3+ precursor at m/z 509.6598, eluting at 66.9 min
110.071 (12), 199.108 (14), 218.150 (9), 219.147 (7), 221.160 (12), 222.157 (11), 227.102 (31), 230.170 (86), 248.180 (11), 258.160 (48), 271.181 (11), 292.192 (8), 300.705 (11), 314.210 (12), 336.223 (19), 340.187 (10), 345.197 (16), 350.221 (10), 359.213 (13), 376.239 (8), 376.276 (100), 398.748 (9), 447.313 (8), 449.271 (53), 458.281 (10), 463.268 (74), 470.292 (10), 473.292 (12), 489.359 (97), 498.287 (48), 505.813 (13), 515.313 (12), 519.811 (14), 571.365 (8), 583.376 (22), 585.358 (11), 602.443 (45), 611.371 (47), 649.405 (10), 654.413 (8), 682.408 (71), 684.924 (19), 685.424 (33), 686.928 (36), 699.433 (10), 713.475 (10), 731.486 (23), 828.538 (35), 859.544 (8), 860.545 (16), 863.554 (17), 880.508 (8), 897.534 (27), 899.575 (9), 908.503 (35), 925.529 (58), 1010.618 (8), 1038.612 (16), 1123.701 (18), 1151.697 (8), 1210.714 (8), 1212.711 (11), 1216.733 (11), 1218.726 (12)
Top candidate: [TMT6plex]-ERIAPEILK[TMT6plex] 99%
Formula: C64[13C]8H125N15[15N]2O18; Calculated monoisotopic mass: 1525.9598 Da; Intensity explained: 67%; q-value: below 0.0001; Protein's organism: Mus musculus; Precursor neutral mass: 1525.958 Da; Stretches of unproven order: none
Assignments:
110.071 12 ?
199.108 14 int. PE-CO
218.150 9 ?
219.147 7 ?
221.160 12 ?
222.157 11 ?
227.102 31 int. PE
230.170 86 intact tag
248.180 11 ?
258.160 48 b2^2
271.181 11 ?
292.192 8 ?
300.705 11 ?
314.210 12 ?
336.223 19 ?
340.187 10 int. PEI
345.197 16 ?
350.221 10 b4^2
359.213 13 b1
376.239 8 ?
376.276 100 y1
398.748 9 b5^2
447.313 8 ?
449.271 53 ?
458.281 10 ?
463.268 74 b6^2
470.292 10 ?
473.292 12 ?
489.359 97 y2
498.287 48 b2-NH3
505.813 13 ?
515.313 12 b2
519.811 14 b7^2
571.365 8 ?
583.376 22 ?
585.358 11 ?
602.443 45 y3
611.371 47 b3-NH3
649.405 10 ?
654.413 8 ?
682.408 71 b4-NH3
684.924 19 ?
685.424 33 ?
686.928 36 ?
699.433 10 b4
713.475 10 y4-H2O
731.486 23 y4
828.538 35 y5
859.544 8 ?
860.545 16 ?
863.554 17 ?
880.508 8 ?
897.534 27 a6
899.575 9 y6
908.503 35 b6-NH3
925.529 58 b6
1010.618 8 a7
1038.612 16 b7
1123.701 18 a8
1151.697 8 b8
1210.714 8 ?
1212.711 11 ?
1216.733 11 ?
1218.726 12 ?

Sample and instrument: The sample comes from Mus musculus. Experimental condition: strain: C57BL/6J background; material: hippocampus; time: postnatal day 20; extract: total proteome (phospho-enrichment flow-through), high-pH reversed-phase fraction; tmt mix: 5 control and 5 Ndr1/2 double knockout hippocampi; fraction: high-pH fraction 4. The protein sample was treated with trypsin for digestion. The instrument was Orbitrap Eclipse, and the fragmentation method was HCD.